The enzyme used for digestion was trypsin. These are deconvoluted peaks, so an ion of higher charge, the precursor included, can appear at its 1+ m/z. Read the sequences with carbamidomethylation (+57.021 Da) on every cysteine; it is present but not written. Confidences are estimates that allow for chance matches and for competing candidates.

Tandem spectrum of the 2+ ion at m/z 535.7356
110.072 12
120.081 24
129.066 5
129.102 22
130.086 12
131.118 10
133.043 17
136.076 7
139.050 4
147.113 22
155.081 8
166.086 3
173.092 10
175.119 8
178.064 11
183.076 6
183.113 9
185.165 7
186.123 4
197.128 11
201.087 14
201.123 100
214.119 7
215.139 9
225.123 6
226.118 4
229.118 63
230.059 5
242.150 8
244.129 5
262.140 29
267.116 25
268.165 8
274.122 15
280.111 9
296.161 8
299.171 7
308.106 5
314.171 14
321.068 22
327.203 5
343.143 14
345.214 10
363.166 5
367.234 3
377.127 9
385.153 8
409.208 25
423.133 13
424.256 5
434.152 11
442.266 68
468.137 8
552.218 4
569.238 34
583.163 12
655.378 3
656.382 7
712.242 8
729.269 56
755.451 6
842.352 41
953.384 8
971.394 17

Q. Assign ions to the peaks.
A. 147.113 (y_1+), 262.140 (y_2+), 409.208 (y_3+), 569.238 (y_4+), 729.269 (y_5+), 842.352 (y_6+), 971.394 (y_7+), 229.118 (b_2+), 129.102 (y_1-H2O+), 130.086 (y_1-NH3+), 244.129 (y_2-H2O+), 552.218 (y_4-NH3+), 712.242 (y_5-NH3+), 953.384 (y_7-H2O+), 201.123 (a_2+), 274.122 (internal IC), 280.111 (internal CF-CO), 308.106 (internal CF), 321.068 (internal CC), 423.133 (internal CFD), 434.152 (internal ICC), 468.137 (internal CCF), 583.163 (internal CCFD), 120.081 (immonium F), 133.043 (immonium C(cam))

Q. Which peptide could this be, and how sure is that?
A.
1. VEICCFDK (very high)

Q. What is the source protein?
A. Endoplasmic reticulum transmembrane helix translocase (LOC118273077, A0A9R0D9Y8, Spodoptera frugiperda), residues 489 to 496 (not unique: other genes encoding it, 2).

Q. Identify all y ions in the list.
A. y1, y2, y3, y4, y5, y6 and y7.

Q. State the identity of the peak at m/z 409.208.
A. The annotation at m/z 409.208 is y_3+, which stands for the last 3 residues (FDK), charge 1+.

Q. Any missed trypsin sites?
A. Zero.